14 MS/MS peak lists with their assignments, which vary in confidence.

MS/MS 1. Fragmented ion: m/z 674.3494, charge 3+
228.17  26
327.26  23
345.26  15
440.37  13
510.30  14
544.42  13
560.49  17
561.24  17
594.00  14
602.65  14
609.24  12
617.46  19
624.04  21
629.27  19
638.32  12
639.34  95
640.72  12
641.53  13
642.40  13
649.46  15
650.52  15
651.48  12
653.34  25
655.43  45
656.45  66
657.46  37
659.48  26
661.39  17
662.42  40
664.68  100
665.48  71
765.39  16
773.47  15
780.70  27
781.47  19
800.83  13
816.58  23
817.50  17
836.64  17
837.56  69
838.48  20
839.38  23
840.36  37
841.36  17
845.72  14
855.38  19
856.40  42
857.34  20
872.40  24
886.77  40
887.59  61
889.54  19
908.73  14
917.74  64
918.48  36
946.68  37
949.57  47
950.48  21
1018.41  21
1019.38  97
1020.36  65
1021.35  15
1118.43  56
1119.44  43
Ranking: {"KTDYSTHGQSVIIDNTLK at M+1": 0.45, "another sequence or form": 0.55}
Measured neutral mass: 2020.026 Da (M+1 peak)
Matched peaks:
- b3-H2O, 327.26
- b3, 345.26
- b10-H2O^2+, 544.42
- b11^2+, 602.65
- b12^2+, 659.48
- b14^2+, 773.47
- y7, 816.58
- y17^2+, 946.68
- b9, 1018.41

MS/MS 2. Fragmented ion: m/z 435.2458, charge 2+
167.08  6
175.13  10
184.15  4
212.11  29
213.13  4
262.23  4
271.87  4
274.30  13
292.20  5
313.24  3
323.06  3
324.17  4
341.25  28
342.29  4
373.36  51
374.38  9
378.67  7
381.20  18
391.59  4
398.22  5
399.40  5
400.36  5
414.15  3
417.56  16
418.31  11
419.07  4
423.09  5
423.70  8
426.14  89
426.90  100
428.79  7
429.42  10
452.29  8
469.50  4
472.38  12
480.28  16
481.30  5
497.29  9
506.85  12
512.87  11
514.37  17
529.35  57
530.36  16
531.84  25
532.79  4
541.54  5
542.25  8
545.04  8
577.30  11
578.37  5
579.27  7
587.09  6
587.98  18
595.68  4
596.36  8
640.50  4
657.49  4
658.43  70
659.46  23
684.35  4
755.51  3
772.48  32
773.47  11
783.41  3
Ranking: {"PNEGVVVR": 0.99}
Chemical formula: C37H64N12O12 | Calculated mass: 868.4767 Da | Measured neutral mass: 868.477 Da | Order not shown by the fragments: none
Matched peaks:
- y1, 175.13
- a2, 184.15
- b2, 212.11
- y2, 274.30
- a3, 313.24
- b3-NH3, 324.17
- b3, 341.25
- y3, 373.36
- y3 isotope, 374.38
- b4-NH3, 381.20
- b4, 398.22
- prec-H2O^2+, 426.14
- y4, 472.38
- b5-NH3, 480.28
- b5-NH3 isotope, 481.30
- b5, 497.29
- y5, 529.35
- y5 isotope, 530.36
- b6-NH3, 579.27
- b6, 596.36
- y6-H2O, 640.50
- y6, 658.43
- y6 isotope, 659.46
- y7-NH3, 755.51
- y7, 772.48
- y7 isotope, 773.47

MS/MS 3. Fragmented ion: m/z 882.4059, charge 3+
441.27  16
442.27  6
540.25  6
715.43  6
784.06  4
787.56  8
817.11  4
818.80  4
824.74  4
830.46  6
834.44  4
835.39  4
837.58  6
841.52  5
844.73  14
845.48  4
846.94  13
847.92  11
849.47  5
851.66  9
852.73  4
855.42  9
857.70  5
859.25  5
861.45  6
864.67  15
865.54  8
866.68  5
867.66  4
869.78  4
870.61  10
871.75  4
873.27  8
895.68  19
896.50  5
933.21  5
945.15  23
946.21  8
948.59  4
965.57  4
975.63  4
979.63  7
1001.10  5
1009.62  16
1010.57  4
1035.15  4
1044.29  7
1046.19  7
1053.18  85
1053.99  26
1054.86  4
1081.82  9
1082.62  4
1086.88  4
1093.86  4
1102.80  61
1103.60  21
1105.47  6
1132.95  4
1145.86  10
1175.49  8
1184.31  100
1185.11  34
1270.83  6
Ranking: {"NYYVSEVTDSEERELDENSPIR at M+1": 0.99}
Chemical formula: C111H170N30O45 | Calculated mass: 2643.1936 Da | Source protein: Diacylglycerol kinase (A0A8W8NPS5) | Measured neutral mass: 2644.196 Da (M+1 peak) | Order not shown by the fragments: N1-Y2, T8-D9, S10-E14, E17-R22
Matched peaks:
- b3, 441.27
- b3 isotope, 442.27
- b4, 540.25
- y6, 715.43
- y13^2+, 787.56
- y7, 830.46
- b14^2+, 851.66
- b7, 855.42
- y15^2+, 895.68
- y16^2+, 945.15
- b16^2+, 965.57
- y17^2+, 1009.62
- y18^2+, 1053.18
- y19^2+, 1102.80
- y20^2+, 1184.31

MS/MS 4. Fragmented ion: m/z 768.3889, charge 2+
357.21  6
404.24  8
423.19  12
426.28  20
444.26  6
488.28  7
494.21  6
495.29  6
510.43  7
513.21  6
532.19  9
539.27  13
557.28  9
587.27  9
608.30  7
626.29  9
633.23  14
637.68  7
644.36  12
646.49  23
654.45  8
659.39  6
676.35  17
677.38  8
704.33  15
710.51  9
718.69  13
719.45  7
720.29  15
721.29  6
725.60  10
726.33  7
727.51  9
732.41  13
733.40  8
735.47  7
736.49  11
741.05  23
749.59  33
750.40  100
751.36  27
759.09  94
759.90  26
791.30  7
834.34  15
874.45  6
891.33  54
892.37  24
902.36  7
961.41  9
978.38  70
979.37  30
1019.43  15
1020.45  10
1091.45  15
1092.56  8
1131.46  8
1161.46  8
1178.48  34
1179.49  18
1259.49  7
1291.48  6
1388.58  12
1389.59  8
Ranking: {"SGVISLSGNSTQQEK at M+1": 0.99}
Chemical formula: C62H107N19O26 | Calculated mass: 1533.7635 Da | Source protein: RNA-polymerase II-associated protein 3-like C-terminal domain-containing protein (A0A8W8MQY6) | Measured neutral mass: 1534.763 Da (M+1 peak) | Order not shown by the fragments: S1-V3
Matched peaks:
- b4, 357.21
- y3, 404.24
- b5-H2O, 426.28
- b5, 444.26
- y4, 532.19
- b6-H2O, 539.27
- b6, 557.28
- b7-H2O, 626.29
- y5, 633.23
- b7, 644.36
- y12^2+, 646.49
- y6, 720.29
- y6 isotope, 721.29
- prec-H2O^2+, 759.09
- y7, 834.34
- y8, 891.33
- y8 isotope, 892.37
- b10, 902.36
- y9-NH3, 961.41
- y9, 978.38
- y9 isotope, 979.37
- y10, 1091.45
- y10 isotope, 1092.56
- b12, 1131.46
- y11-NH3, 1161.46
- y11, 1178.48
- y11 isotope, 1179.49
- b13, 1259.49
- y12, 1291.48
- b14, 1388.58
- b14 isotope, 1389.59

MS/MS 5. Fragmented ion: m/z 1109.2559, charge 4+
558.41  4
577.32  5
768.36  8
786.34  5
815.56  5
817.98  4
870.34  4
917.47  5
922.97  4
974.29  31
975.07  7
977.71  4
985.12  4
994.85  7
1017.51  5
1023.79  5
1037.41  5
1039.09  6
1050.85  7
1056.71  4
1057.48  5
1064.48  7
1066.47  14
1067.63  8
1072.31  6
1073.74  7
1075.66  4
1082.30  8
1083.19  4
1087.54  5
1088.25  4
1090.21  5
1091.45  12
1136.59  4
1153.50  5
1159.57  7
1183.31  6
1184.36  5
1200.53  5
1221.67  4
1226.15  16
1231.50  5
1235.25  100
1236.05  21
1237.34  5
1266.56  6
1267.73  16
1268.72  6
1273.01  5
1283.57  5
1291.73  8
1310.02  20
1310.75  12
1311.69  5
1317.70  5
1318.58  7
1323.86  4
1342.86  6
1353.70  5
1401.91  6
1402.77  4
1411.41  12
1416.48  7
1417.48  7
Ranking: {"ADLPDYYEVSLGGQELTIPNLTEEDAGPYEC[Carbamidomethyl]YGTNTQGPR at M+1": 0.45, "ADLPDYYEVSLGGQELTIPNLTEEDAGPYEC[Carbamidomethyl]YGTN[Deamidated]TQGPR": 0.10, "another sequence or form": 0.45}
Measured neutral mass: 4432.994 Da (M+1 peak)
Matched peaks, taking the likeliest candidate:
- y5, 558.41
- b9, 1066.47
- b9 isotope, 1067.63
- y22-H2O^2+, 1226.15
- y22^2+, 1235.25
- b11, 1266.56
- y23^2+, 1291.73

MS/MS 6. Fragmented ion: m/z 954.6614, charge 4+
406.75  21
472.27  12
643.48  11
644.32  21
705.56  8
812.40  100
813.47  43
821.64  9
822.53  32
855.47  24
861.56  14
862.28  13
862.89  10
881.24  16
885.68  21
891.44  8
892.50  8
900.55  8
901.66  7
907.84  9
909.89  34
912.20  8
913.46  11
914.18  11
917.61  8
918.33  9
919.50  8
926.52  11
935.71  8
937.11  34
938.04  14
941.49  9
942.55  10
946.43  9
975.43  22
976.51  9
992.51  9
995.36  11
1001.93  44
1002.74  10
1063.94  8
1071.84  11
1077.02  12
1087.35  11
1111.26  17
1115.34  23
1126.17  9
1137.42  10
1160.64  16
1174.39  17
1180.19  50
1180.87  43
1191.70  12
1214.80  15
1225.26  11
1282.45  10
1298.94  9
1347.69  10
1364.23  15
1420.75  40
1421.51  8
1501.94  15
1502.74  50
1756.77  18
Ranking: {"YLPAEEEEEKENEDEKEEVEM[Oxidation]DEYPQDPVTR at M+1": 0.70, "YLPAEEEEEKEN[Deamidated]EDEKEEVEM[Oxidation]DEYPQDPVTR": 0.20}
Measured neutral mass: 3814.616 Da (M+1 peak)
Matched peaks, taking the likeliest candidate:
- y7^2+, 406.75
- y4, 472.27
- y7, 812.40
- y7 isotope, 813.47
- y14^2+, 862.28
- y8, 975.43
- y8 isotope, 976.51
- y24^3+, 995.36
- b24^3+, 1001.93
- b26^3+, 1077.02
- b18^2+, 1111.26
- b27^3+, 1115.34
- b19^2+, 1160.64
- y29^3+, 1180.19
- b29^3+, 1180.87
- b20^2+, 1225.26
- y21^2+ or b21^2+, 1298.94
- b11, 1347.69
- b23^2+, 1420.75
- b24^2+, 1501.94

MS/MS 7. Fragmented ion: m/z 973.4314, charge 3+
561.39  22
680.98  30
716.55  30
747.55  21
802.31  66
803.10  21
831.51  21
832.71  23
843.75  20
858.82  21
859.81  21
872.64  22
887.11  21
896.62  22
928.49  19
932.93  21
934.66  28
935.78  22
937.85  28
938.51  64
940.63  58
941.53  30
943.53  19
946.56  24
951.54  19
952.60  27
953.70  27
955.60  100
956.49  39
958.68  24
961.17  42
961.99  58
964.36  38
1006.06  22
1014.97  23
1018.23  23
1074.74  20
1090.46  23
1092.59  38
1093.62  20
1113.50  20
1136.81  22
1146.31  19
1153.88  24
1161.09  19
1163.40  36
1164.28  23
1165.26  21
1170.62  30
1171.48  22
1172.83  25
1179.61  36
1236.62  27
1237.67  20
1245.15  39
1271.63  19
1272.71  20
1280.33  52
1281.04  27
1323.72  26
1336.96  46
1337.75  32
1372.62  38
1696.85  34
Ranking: {"IVEADTSDDQTNAAYSGSDETWMALAR at M+1": 0.45, "IVEADTSDDQTN[Deamidated]AAYSGSDETWMALAR": 0.30, "IVEADTSDDQ[Deamidated]TNAAYSGSDETWMALAR": 0.05, "another sequence or form": 0.20}
Source protein: Sodium/potassium-transporting ATPase subunit alpha (CGI_10005591, K1R0L4) | Measured neutral mass: 2917.272 Da (M+1 peak)
Matched peaks, taking the likeliest candidate:
- y5, 561.39
- b13^2+, 680.98
- b14^2+ or b7, 716.55
- y6, 747.55
- b8 or y7-NH3, 831.51
- b16-H2O^2+, 832.71
- b9-H2O, 928.49
- b9, 946.56
- b19-H2O^2+, 961.99
- y9, 1092.59
- y9 isotope, 1093.62
- y10, 1179.61
- y11, 1236.62
- y11 isotope, 1237.67
- b24^2+, 1280.33
- y12, 1323.72
- b25^2+, 1336.96

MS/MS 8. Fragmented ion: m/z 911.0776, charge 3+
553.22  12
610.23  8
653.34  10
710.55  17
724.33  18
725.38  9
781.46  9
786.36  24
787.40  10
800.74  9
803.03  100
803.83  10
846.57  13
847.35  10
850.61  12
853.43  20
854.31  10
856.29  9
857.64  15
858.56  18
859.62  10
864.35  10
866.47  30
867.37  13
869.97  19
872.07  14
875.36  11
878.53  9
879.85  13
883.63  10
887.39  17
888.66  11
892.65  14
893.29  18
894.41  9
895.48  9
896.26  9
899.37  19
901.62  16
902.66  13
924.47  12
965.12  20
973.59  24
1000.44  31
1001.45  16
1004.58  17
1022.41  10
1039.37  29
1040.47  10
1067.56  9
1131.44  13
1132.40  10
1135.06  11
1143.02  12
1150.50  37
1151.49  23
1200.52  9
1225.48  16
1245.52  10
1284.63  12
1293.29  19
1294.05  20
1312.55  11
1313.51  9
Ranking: {"KLDSNEVTIMNC[Propionamide]SGEDAENYNSVK": 0.75, "another sequence or form": 0.25}
Measured neutral mass: 2730.211 Da
Matched peaks:
- y5, 610.23
- b12^2+, 710.55
- y6, 724.33
- y6 isotope, 725.38
- b7, 786.36
- b7 isotope, 787.40
- y14^2+, 800.74
- y7, 853.43
- y7 isotope, 854.31
- y15^2+, 866.47
- b8, 887.39
- y8, 924.47
- y17^2+, 973.59
- b9, 1000.44
- b9 isotope, 1001.45
- b18^2+, 1004.58
- y9-NH3, 1022.41
- y9, 1039.37
- y9 isotope, 1040.47
- b10, 1131.44
- b10 isotope, 1132.40
- b20^2+, 1143.02
- y10-H2O, 1150.50
- y11, 1225.48
- b11 or y22^2+, 1245.52
- b23^2+ or y23-H2O^2+, 1293.29
- y12, 1312.55
- y12 isotope, 1313.51

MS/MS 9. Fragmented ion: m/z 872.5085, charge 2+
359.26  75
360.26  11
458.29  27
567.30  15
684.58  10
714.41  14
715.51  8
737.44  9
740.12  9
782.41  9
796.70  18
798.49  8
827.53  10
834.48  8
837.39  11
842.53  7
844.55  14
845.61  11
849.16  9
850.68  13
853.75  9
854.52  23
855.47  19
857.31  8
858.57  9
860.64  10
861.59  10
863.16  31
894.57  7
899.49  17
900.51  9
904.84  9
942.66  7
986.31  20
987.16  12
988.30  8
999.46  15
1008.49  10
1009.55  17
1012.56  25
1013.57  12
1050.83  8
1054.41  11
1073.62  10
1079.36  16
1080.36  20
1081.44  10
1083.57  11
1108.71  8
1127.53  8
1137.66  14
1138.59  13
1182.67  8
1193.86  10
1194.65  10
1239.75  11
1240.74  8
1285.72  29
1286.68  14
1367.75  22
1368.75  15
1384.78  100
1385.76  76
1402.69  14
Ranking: {"ILNYGGIITNILVPDK at M+1": 0.90, "ILN[Deamidated]YGGIITNILVPDK": 0.05}
Chemical formula: C81H135N19O23 | Calculated mass: 1741.9978 Da | Measured neutral mass: 1743.002 Da (M+1 peak) | Order not shown by the fragments: I1-N3, G6-I7, N10-L12, P14-K16
Matched peaks, taking the likeliest candidate:
- y3, 359.26
- y3 isotope, 360.26
- y4, 458.29
- b7-NH3, 714.41
- b7-NH3 isotope, 715.51
- y7, 798.49
- b8-NH3, 827.53
- b8, 844.55
- prec-H2O^2+, 863.16
- y8, 899.49
- y8 isotope, 900.51
- y9, 1012.56
- y9 isotope, 1013.57
- y11, 1182.67
- y12, 1239.75
- y12 isotope, 1240.74
- b12, 1285.72
- b12 isotope, 1286.68
- b13-NH3, 1367.75
- b13-NH3 isotope, 1368.75
- b13, 1384.78
- b13 isotope, 1385.76
- y13, 1402.69

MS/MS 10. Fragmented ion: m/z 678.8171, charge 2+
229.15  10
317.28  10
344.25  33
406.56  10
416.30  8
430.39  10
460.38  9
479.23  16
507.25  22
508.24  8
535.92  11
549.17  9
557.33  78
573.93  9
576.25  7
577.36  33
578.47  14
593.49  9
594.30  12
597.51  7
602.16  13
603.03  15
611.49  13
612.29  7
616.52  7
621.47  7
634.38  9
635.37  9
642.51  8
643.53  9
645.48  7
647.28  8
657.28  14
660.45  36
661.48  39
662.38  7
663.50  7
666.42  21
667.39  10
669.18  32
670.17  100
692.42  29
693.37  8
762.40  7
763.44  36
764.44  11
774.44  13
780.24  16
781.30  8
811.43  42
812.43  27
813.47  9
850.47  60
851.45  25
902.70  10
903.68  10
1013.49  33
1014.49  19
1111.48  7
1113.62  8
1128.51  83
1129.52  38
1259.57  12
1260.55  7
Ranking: {"PMDYSADFLAAR": 0.99}
Chemical formula: C60H89N15O19S | Calculated mass: 1355.6180 Da | Measured neutral mass: 1355.620 Da | Order not shown by the fragments: A11-R12
Matched peaks:
- b2, 229.15
- y3, 317.28
- b3, 344.25
- y4, 430.39
- a4, 479.23
- b4, 507.25
- b4 isotope, 508.24
- b5-H2O, 576.25
- y5, 577.36
- y5 isotope, 578.47
- b5, 594.30
- y11-H2O^2+, 621.47
- b6-H2O, 647.28
- prec-H2O^2+, 670.17
- y6, 692.42
- y6 isotope, 693.37
- b7-H2O, 762.40
- y7, 763.44
- y7 isotope, 764.44
- b7, 780.24
- b7 isotope, 781.30
- y8, 850.47
- y8 isotope, 851.45
- y9, 1013.49
- y9 isotope, 1014.49
- b10, 1111.48
- y10, 1128.51
- y10 isotope, 1129.52
- y11, 1259.57
- y11 isotope, 1260.55

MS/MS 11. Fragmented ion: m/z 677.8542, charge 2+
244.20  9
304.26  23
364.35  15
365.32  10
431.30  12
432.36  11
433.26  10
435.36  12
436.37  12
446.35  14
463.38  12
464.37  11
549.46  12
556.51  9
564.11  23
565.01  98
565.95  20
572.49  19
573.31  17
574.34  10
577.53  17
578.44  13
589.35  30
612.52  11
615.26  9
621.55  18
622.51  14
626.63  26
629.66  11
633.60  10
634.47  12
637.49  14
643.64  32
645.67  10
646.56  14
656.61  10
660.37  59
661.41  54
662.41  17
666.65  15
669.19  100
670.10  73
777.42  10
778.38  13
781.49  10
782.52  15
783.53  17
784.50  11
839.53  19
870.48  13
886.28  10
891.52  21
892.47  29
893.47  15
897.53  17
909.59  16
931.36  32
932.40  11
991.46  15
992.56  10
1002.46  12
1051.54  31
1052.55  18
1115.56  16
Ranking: {"ILHVN[Deamidated]GFGPDER": 0.85, "another sequence or form": 0.15}
Chemical formula: C60H91N17O19 | Calculated mass: 1353.6677 Da | Measured neutral mass: 1353.694 Da | Order not shown by the fragments: G6-F7, P9-D10, E11-R12
Matched peaks:
- y2, 304.26
- b3, 364.35
- a4, 435.36
- b4, 463.38
- y10^2+, 565.01
- y5, 573.31
- b5, 578.44
- y11^2+, 621.55
- prec-H2O^2+, 669.19
- y7, 777.42
- b7, 782.52
- b8, 839.53
- y8, 892.47
- y8 isotope, 893.47
- y9, 991.46
- y9 isotope, 992.56
- b10, 1051.54
- b10 isotope, 1052.55

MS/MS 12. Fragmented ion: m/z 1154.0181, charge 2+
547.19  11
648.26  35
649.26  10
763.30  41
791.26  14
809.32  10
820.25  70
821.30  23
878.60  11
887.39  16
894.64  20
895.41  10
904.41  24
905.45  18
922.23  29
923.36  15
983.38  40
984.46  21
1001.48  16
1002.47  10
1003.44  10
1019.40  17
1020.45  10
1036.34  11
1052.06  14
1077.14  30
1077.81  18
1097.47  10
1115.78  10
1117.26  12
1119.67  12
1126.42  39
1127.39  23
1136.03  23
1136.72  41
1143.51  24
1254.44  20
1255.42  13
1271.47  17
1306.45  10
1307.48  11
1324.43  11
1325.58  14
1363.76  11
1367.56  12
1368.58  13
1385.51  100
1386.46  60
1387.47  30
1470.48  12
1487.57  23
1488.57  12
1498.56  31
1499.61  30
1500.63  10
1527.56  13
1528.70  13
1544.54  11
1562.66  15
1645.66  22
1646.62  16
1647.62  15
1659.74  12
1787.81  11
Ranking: {"GFTLDQFINQC[Carbamidomethyl]YGN[Deamidated]TEDVGK": 0.98}
Chemical formula: C100H147N25O36S | Calculated mass: 2306.0161 Da | Measured neutral mass: 2306.022 Da | Order not shown by the fragments: G1-F2, L4-D5, E16-K20
Matched peaks:
- y5, 547.19
- y6, 648.26
- y6 isotope, 649.26
- y7, 763.30
- b7-H2O, 791.26
- b7, 809.32
- y8, 820.25
- y8 isotope, 821.30
- y15^2+, 887.39
- b8-H2O, 904.41
- y9, 983.38
- y9 isotope, 984.46
- y17^2+, 1001.48
- b9-NH3, 1019.40
- b9-NH3 isotope, 1020.45
- b9, 1036.34
- y18^2+, 1052.06
- y10-NH3, 1126.42
- y10-NH3 isotope, 1127.39
- y10, 1143.51
- y11-NH3, 1254.44
- y11-NH3 isotope, 1255.42
- y11, 1271.47
- b11-H2O, 1306.45
- b11-NH3, 1307.48
- b11, 1324.43
- y12, 1385.51
- y12 isotope, 1386.46
- b12, 1487.57
- b12 isotope, 1488.57
- y13, 1498.56
- y13 isotope, 1499.61
- b13-NH3, 1527.56
- b13-NH3 isotope, 1528.70
- b13, 1544.54
- y14, 1645.66
- y14 isotope, 1646.62
- b14, 1659.74

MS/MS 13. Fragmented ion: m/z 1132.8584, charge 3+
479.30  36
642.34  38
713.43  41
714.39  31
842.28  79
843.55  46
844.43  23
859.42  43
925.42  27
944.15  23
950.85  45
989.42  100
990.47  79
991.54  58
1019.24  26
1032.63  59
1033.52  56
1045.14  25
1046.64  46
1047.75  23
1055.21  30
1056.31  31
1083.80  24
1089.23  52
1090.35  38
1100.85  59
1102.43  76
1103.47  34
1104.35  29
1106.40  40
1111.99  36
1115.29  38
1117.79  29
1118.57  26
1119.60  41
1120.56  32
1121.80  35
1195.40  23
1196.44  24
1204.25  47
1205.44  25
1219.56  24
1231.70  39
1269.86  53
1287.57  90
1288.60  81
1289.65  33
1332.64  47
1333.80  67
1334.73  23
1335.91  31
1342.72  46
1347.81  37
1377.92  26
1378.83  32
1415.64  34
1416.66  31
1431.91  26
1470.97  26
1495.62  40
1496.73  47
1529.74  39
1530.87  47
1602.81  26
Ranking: {"YENKPNIC[Carbamidomethyl]VTLYGDGAANQGQLFEAYNM[Oxidation]AK at M+1": 0.60, "YENKPNIC[Carbamidomethyl]VTLYGDGAAN[Deamidated]QGQLFEAYNM[Oxidation]AK": 0.15, "another sequence or form": 0.25}
Measured neutral mass: 3395.553 Da (M+1 peak)
Matched peaks, taking the likeliest candidate:
- y4, 479.30
- y5, 642.34
- y6, 713.43
- y7, 842.28
- b7, 859.42
- b17-NH3^2+ or b17-H2O^2+, 925.42
- y18^2+, 950.85
- y8, 989.42
- y8 isotope, 990.47
- y19^2+, 1032.63
- b19^2+, 1055.21
- b20^2+, 1083.80
- y20^2+, 1089.23
- y9, 1102.43
- y9 isotope, 1103.47
- b22^2+, 1204.25
- b10, 1219.56
- y11, 1287.57
- y11 isotope, 1288.60
- b11, 1332.64
- b25^2+, 1377.92
- y12, 1415.64
- y12 isotope, 1416.66
- b12 or y27^2+, 1495.62
- y13, 1529.74
- y13 isotope, 1530.87

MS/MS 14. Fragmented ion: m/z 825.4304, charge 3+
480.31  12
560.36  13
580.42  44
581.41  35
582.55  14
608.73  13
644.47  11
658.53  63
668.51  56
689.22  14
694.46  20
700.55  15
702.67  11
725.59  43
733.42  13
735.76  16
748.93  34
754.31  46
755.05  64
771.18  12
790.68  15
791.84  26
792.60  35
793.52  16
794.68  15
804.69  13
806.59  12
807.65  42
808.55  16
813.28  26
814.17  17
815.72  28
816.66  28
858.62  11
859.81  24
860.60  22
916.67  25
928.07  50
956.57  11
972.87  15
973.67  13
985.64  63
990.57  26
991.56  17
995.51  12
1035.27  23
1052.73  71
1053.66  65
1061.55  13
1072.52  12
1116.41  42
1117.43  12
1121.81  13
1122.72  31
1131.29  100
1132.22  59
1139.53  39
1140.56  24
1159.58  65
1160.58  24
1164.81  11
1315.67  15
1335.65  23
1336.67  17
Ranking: {"VLGVC[Carbamidomethyl]LIHC[Carbamidomethyl]TGTTAGIMEGLKDK at M+1": 0.99}
Chemical formula: C105H181N29O33S3 | Calculated mass: 2472.2539 Da | Measured neutral mass: 2473.269 Da (M+1 peak) | Order not shown by the fragments: V1-L2, G3-L6, C9-T13, I16-M17, G19-K23
Matched peaks:
- y5, 560.36
- y6, 689.22
- y19^3+ or y14-H2O^2+, 702.67
- b14-H2O^2+, 733.42
- b15^2+, 771.18
- y15^2+, 791.84
- y16^2+, 859.81
- y17^2+, 916.67
- y9, 990.57
- y9 isotope, 991.56
- b9 or y19^2+, 1052.73
- y10, 1061.55
- y21^2+, 1131.29

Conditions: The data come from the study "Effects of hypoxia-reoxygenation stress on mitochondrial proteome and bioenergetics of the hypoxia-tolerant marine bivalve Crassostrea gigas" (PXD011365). The analysed material came from Magallana gigas. Proteins were digested with trypsin. The fragment scans are low resolution (about ±0.5 m/z).